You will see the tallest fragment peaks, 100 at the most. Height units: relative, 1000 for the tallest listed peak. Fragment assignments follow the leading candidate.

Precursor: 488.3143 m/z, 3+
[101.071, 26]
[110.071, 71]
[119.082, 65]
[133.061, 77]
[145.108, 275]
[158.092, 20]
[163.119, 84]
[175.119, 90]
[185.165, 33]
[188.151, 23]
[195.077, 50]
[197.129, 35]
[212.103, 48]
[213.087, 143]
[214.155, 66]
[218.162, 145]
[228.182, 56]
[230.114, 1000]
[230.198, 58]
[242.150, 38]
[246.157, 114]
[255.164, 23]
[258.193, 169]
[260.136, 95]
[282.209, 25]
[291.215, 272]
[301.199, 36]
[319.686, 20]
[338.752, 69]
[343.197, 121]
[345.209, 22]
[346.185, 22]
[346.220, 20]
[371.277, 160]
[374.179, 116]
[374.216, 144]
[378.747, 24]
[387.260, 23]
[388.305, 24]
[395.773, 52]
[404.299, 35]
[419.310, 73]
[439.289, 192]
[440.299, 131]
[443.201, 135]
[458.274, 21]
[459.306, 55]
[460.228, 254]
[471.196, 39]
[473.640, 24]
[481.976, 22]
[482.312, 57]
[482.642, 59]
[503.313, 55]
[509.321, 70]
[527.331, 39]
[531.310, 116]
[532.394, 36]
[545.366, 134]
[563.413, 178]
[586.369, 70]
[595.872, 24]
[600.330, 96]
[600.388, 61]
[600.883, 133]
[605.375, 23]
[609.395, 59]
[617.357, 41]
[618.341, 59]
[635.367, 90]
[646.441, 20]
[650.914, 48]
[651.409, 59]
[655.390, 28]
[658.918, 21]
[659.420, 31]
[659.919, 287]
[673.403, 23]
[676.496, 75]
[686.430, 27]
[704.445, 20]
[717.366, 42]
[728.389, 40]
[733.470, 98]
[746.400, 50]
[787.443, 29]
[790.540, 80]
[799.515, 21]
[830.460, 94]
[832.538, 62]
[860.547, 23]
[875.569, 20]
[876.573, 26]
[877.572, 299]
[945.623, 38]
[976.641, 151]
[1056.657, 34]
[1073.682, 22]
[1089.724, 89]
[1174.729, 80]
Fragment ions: {"y1 +K[+144.1021]": 291.215, "y2 +K[+144.1021]": 563.413, "y2++": 282.209, "y3 +L": 676.496, "y3++": 338.752, "y4 +N": 790.540, "y4++": 395.773, "y5 +S": 877.572, "y5++": 439.289, "y6 +V": 976.641, "y7 +L": 1089.724, "y7++": 545.366, "y8++ +Q": 609.395, "b1 +[+144.1021]-T": 246.157, "b2 +Q": 374.216, "b4 +LV": 586.369, "b5 +S": 673.403, "b6 +N": 787.443, "y4-NH3++": 387.260, "y5-NH3": 860.547, "y8-H2O++": 600.388, "y8-NH3++": 600.883, "b5-H2O": 655.390, "a1": 218.162, "a2": 346.220, "a3": 459.306, "precursor-H2O+++": 482.312, "precursor-NH3+++": 482.642, "imm Q": 101.071, "cleaved tag": 145.108}
ID: [+144.1021]-TQLVSNLK[+144.1021]K[+144.1021]
Chance of being right: 0.99
PTMs: an iTRAQ 4-plex tag on the N-terminus, an iTRAQ 4-plex tag on K8 and an iTRAQ 4-plex tag on K9
Chemical formula: C57[13C]9H119N16[15N]3O17
Monoisotopic mass: 1461.9244 Da
Error: -2.3 ppm
Bonds covered: 8 of 8
Protein: Aspartate aminotransferase, mitochondrial (Got2, P05202)
Residues: 356-364
Order taken from the database: none

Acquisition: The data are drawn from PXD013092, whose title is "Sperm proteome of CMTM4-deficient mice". The material is from Mus musculus. For digestion, trypsin was used. The instrument was Q Exactive.